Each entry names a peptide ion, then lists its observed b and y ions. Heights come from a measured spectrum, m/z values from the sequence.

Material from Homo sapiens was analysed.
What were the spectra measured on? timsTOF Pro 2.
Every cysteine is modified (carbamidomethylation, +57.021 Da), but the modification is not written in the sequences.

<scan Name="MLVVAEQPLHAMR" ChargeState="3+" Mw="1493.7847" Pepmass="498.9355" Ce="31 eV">
<mz>724.392 514.255 306.159 981.493 526.769 491.250 625.837 245.132 1052.531 627.340</mz>
<ab>100 65 48 44 42 39 37 32 21 3</ab>
<annotation>"y6" "y4" "y2" "y8" "y9^2" "y8^2" "y11^2" "b2" "y9" "y5"</annotation>
</scan>

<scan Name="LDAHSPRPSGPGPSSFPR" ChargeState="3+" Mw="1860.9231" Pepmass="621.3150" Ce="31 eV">
<mz>621.323 621.299 524.246 297.156 586.794 229.118 669.849 874.927 781.895 593.304 844.413</mz>
<ab>100 65 59 56 49 40 38 34 32 29 25</ab>
<annotation>"y12^2" "b6" "b5" "y5^2" "b12^2" "b2" "y13^2" "y17^2" "y15^2" "y5" "b17^2"</annotation>
</scan>

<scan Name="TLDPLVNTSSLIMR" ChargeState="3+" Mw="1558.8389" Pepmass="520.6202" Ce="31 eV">
<mz>619.360 615.847 532.328 540.303 706.392 419.243 921.482 330.166 639.371 807.439 1020.551</mz>
<ab>100 55 50 46 33 32 29 28 28 26 21</ab>
<annotation>"y5" "y11^2" "y4" "b5" "y6" "y3" "y8" "b3" "b6" "y7" "y9"</annotation>
</scan>

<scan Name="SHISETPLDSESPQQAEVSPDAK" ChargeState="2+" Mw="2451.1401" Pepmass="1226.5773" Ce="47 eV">
<mz>430.230 425.214 517.262 655.305 218.150</mz>
<ab>100 64 53 52 21</ab>
<annotation>"y4" "b4" "y5" "b6" "y2"</annotation>
</scan>

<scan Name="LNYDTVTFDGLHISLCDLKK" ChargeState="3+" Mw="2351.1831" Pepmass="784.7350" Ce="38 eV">
<mz>823.932 1063.035 981.504 873.466 773.408 228.134 923.990 506.225 391.198 863.466 503.319 776.433 1113.609 607.272 642.361 275.208</mz>
<ab>100 91 90 76 75 73 68 62 57 57 53 49 39 39 38 21</ab>
<annotation>"y14^2" "y18^2" "y17^2" "y15^2" "y13^2" "b2" "y16^2" "b4" "b3" "y7" "y4" "y6" "y9" "b5" "y11^2" "y2"</annotation>
</scan>

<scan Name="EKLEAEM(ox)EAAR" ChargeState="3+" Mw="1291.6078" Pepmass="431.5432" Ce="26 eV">
<mz>258.145 317.193 593.271 446.236 793.351 722.314 700.351 246.156</mz>
<ab>100 85 55 53 52 51 48 28</ab>
<annotation>"b2" "y3" "y5" "y4" "y7" "y6" "b6" "y2"</annotation>
</scan>

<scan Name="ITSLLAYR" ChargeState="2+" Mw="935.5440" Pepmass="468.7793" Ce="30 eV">
<mz>722.420 522.303 823.467 409.219 635.388 338.182 302.171</mz>
<ab>100 56 53 52 32 15 3</ab>
<annotation>"y6" "y4" "y7" "y3" "y5" "y2" "b3"</annotation>
</scan>

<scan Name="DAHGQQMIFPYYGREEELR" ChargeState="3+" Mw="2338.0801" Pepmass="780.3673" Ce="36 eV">
<mz>1008.486 786.396 324.130 381.152 656.320 915.946 509.210</mz>
<ab>100 84 75 73 46 46 37</ab>
<annotation>"y16^2" "y12^2" "b3" "b4" "y10^2" "y14^2" "b5"</annotation>
</scan>